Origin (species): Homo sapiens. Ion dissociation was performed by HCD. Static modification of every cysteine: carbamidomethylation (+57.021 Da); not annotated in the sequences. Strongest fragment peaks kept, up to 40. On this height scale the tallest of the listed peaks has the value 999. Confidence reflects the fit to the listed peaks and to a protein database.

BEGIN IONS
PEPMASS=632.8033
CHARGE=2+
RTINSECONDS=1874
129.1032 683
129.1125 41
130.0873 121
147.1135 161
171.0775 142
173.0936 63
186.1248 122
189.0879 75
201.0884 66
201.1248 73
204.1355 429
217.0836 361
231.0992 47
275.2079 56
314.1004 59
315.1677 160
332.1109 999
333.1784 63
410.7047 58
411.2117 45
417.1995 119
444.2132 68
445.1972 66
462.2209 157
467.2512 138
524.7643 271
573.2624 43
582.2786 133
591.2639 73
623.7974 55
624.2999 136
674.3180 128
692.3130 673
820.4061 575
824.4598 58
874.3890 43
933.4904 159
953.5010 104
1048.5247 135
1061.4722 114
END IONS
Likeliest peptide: TDDLKTEEEGK 0.99
Elemental formula: C51H85N13O24 | Theoretical neutral mass: 1263.5830 Da | Mass error: +7.1 ppm | Share of listed intensity explained: 86% | From protein: Sodium channel regulatory subunit beta-2 (SCN2B, O60939) | Protein's organism: Homo sapiens
Interpreted peaks:
ion	m/z
y1-H2O	129.1032
y1-NH3	130.0873
y1	147.1135
y2-H2O	186.1248
a2	189.0879
y2	204.1355
b2	217.0836
int TE	231.0992
b3-H2O	314.1004
y3-H2O	315.1677
b3	332.1109
y3	333.1784
y7²⁺	410.7047
a4	417.1995
y4-H2O	444.2132
b4	445.1972
y4	462.2209
y8²⁺	467.2512
y9²⁺	524.7643
y5-H2O	573.2624
y10²⁺	582.2786
y5	591.2639
parent-H2O²⁺	623.7974
y6	692.3130
y7	820.4061
y8	933.4904
y9	1048.5247
b9	1061.4722